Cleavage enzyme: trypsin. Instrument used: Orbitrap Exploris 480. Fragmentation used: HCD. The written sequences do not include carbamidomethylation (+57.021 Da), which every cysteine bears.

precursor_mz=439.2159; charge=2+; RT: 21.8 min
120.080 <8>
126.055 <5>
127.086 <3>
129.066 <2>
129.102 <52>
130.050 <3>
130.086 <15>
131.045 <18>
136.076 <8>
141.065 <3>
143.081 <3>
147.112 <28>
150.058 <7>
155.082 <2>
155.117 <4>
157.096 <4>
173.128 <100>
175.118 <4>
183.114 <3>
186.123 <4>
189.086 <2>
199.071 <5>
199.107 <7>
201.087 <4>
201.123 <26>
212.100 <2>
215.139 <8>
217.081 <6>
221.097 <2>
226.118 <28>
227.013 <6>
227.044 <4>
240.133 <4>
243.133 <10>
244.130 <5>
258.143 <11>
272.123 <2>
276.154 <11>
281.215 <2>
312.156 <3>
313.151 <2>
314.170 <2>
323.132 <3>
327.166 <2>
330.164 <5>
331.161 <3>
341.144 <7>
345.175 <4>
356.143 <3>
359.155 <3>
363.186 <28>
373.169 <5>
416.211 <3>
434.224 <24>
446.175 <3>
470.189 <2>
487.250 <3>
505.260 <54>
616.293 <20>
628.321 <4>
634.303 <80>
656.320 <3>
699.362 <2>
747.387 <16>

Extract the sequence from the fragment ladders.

The precursor has m/z 439.2159 and charge 2+, which gives a neutral mass of 876.417 Da.

With water plus a proton (19.018) as the starting point, the y ladder from the C-terminus reads:
y1 147.112: +128.094 = K
y2 276.154: +129.042 = E
y3 363.186: +87.032 = S
y4 434.224: +71.038 = A
y5 505.260: +71.036 = A
y6 634.303: +129.043 = E
y7 747.387: +113.084 = L/I
Remaining mass between the last y ion and MH+: 130.04 = S with the terminal +43.01

Reading the b ions from the N-terminus, with a proton (1.007) as the start:
b1 131.045: +130.038 = S with the terminal +43.01
b2 244.130: +113.085 = L/I
b3 373.169: +129.039 = E

Result: (carb)-SLEAASEK, 876.419 Da (calculated). The mass differences alone cannot distinguish L from I.

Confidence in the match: 0.90
Peak annotations: 129.102 [y1-H2O+], 130.086 [y1-NH3+], 131.045 [b1+], 143.081 [AA internal], 147.112 [y1+], 189.086 [SE-CO internal], 199.071 [SE-H2O internal], 201.087 [EA internal], 215.139 [LE-CO internal], 217.081 [SE internal], 226.118 [b2-H2O+], 243.133 [LE internal], 244.130 [b2+], 258.143 [y2-H2O+], 272.123 [EAA internal], 276.154 [y2+], 314.170 [LEA internal], 345.175 [a3+], 359.155 [EAAS internal], 363.186 [y3+], 373.169 [b3+], 416.211 [y4-H2O+], 434.224 [y4+], 487.250 [y5-H2O+], 505.260 [y5+], 616.293 [y6-H2O+], 634.303 [y6+], 747.387 [y7+]